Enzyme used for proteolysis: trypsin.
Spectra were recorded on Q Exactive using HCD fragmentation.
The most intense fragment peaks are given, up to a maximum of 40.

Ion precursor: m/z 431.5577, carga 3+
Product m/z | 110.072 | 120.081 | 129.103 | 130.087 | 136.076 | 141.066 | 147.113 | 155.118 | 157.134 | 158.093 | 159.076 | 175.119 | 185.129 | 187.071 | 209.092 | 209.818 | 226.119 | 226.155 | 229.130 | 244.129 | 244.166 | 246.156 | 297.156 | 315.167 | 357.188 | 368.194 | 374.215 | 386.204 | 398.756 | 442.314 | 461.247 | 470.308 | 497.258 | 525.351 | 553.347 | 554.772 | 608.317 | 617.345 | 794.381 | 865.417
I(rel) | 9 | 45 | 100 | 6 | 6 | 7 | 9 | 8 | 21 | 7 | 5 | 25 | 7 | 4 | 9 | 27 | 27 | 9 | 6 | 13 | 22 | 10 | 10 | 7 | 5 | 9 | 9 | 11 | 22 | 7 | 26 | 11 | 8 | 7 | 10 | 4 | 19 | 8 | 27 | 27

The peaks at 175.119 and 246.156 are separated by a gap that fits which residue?
Gap: 71.037 | Match: alanine (A) | Residue mass: 71.037

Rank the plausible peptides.
LADKAGEFSQAR, probability 99%

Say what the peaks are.
imm. F (120.081), a2 (157.134), y1-NH3 (158.093), int AD-CO (159.076), y1 (175.119), b2 (185.129), int AD (187.071), y2-NH3 (229.130), int DK (244.129), y2 (246.156), int ADK (315.167), y3-NH3 (357.188), y3 (374.215), int ADKA (386.204), y4 (461.247), y9++ (497.258), y10++ (554.772), y5 (608.317), y7 (794.381), y8 (865.417)

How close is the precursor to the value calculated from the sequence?
With a calculated m/z of 431.5580, the error comes to -0.6 ppm.